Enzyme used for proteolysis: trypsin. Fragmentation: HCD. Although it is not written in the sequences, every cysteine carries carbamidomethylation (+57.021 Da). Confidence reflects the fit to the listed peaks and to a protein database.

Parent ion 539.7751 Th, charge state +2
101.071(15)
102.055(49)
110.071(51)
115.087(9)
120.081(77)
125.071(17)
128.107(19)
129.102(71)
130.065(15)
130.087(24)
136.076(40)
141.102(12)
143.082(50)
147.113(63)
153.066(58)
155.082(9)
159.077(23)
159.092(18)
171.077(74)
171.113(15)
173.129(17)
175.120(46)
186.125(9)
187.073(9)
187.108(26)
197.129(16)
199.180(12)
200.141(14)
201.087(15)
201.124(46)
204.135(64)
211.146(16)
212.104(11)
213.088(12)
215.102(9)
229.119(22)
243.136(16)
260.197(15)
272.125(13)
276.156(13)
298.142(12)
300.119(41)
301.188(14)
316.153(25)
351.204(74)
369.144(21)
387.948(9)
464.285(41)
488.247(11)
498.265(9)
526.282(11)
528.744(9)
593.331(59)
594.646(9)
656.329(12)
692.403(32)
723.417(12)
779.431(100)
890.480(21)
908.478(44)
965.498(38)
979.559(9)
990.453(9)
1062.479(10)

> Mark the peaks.
y1 +K (147.113) | y2 +G (204.135) | y3 +F (351.204) | y4 +L (464.285) | y5 +E (593.331) | y6 +V (692.403) | y7 +S (779.431) | y8 +E (908.478) | y9 +G (965.498) | b2 +(+42.01)-AG (171.077) | b3 +E (300.119) | y1-H2O (129.102) | y1-NH3 (130.087) | y2-H2O (186.125) | y2-NH3 (187.108) | b2-H2O (153.066) | b4-H2O (369.144) | a2 (143.082) | a3 (272.125) | int. GE-CO (159.077) | int. GE (187.073) | int. VE-CO (201.124) | int. VE (229.119) | int. EL (243.136) | int. ESV-H2O (298.142) | int. ESV (316.153) | E immonium (102.055) | F immonium (120.081)

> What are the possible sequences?
(+42.01)-AGESVELFGK [high]